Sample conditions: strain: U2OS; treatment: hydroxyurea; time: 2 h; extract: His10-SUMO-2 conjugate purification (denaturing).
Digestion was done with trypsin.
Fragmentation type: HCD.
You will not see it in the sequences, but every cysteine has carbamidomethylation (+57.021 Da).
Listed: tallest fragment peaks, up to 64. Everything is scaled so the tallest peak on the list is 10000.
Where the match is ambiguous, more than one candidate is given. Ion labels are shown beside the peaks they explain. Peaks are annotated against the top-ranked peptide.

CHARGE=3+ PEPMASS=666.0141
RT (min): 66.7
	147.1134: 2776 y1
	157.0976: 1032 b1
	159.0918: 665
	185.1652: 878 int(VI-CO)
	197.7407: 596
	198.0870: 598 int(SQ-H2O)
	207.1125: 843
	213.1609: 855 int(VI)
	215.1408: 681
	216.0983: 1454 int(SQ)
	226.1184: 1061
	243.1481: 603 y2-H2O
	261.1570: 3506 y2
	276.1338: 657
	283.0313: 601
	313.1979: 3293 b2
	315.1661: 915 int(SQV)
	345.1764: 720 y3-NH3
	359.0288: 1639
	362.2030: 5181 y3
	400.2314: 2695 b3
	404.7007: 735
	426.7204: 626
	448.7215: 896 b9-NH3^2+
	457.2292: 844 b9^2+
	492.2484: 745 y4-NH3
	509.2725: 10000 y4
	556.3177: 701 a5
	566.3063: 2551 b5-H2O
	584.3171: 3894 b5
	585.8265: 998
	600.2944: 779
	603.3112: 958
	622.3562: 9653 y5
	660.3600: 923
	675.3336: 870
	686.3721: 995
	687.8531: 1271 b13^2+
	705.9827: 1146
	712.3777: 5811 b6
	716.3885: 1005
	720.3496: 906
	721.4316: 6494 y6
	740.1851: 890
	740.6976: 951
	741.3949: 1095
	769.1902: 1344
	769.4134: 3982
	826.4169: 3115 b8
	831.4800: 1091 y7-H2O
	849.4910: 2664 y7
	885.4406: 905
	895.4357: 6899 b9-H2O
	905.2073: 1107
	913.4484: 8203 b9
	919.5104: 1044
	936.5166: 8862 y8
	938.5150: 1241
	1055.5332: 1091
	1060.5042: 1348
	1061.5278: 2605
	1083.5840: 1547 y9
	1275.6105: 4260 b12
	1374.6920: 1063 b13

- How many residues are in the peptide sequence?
  It has 18 residues.

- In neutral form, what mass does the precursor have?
  1995.020 Da [(m/z − 1.00728) × 3].

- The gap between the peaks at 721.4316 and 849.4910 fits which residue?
  Observed 128.0594, residue mass 128.0586, matched to glutamine (Q).

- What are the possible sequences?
  [Carbamyl]-LRSPSQGGSFSQVIFTNK
Est. probability: 99%
Lower-ranked matches: none found